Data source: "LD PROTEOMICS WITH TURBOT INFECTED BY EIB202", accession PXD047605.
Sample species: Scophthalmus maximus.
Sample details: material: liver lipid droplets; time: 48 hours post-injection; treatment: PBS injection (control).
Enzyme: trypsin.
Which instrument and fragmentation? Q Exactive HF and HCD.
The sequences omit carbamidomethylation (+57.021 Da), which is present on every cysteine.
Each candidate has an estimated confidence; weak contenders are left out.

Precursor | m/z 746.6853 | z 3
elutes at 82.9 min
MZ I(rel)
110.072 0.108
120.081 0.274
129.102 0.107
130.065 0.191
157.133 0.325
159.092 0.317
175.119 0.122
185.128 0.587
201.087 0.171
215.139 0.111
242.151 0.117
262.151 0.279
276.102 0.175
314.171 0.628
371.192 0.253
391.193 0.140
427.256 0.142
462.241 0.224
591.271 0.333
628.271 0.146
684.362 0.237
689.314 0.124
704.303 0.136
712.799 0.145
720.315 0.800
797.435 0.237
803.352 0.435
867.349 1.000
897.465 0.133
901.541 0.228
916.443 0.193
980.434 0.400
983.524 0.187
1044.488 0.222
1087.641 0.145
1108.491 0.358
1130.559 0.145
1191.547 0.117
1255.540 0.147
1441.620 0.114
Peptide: LAELQELWM[Oxidation]QLM[Oxidation]EEAESR (prob. 99%)
Modified residues: oxidation on M9 and oxidation on M12
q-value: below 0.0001
Ions assigned: 157.133 is a2, 159.092 is Imm-W, 175.119 is y1, 185.128 is b2, 201.087 is int(AE), 242.151 is int(LQ), 262.151 is y2, 276.102 is int(M[Oxidation]Q), 314.171 is b3, 371.192 is int(ELQ), 391.193 is y3, 427.256 is b4, 591.271 is y5, 628.271 is y10^2, 684.362 is b6, 712.799 is y11-17^2, 720.315 is y6, 797.435 is b7, 803.352 is y7-64, 867.349 is y7, 916.443 is y8-64, 980.434 is y8, 983.524 is b8, 1108.491 is y9, 1130.559 is b9, 1255.540 is y10, 1441.620 is y11